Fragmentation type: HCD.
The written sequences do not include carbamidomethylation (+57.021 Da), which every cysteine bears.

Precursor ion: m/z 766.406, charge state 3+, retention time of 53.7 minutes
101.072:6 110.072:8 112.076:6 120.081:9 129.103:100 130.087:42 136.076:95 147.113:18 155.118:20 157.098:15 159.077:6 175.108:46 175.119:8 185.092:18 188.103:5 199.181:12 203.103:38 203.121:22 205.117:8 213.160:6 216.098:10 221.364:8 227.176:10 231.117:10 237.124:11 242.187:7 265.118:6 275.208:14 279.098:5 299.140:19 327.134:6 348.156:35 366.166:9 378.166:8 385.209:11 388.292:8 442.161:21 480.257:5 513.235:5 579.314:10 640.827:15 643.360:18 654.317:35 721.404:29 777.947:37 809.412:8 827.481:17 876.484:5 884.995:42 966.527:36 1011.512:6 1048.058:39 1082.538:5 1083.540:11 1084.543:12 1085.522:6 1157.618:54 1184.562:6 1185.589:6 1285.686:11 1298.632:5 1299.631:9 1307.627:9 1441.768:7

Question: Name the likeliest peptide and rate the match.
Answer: {"TTYYDVLGVKPNATQEELKK": "secure"}

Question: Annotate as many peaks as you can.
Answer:
129.103,y1-H2O
136.076,imm. Y
1157.618,y10
175.108,a2
130.087,y1-NH3
884.995,y16++
1048.058,y18++
203.103,b2
777.947,y14++
966.527,y17++
348.156,b3-H2O
721.404,y13++
442.161,int YYD
299.140,int YY-CO
185.092,b2-H2O
147.113,y1
643.360,y11++
827.481,y15++
157.098,int GV
275.208,y2
385.209,int DVLG
237.124,int TY-CO
579.314,y10++
366.166,b3
378.166,int YDV
388.292,y3
242.187,int LK
101.072,imm. Q
213.160,int VL
327.134,int YY
265.118,int TY
876.484,y16-NH3++
279.098,int YD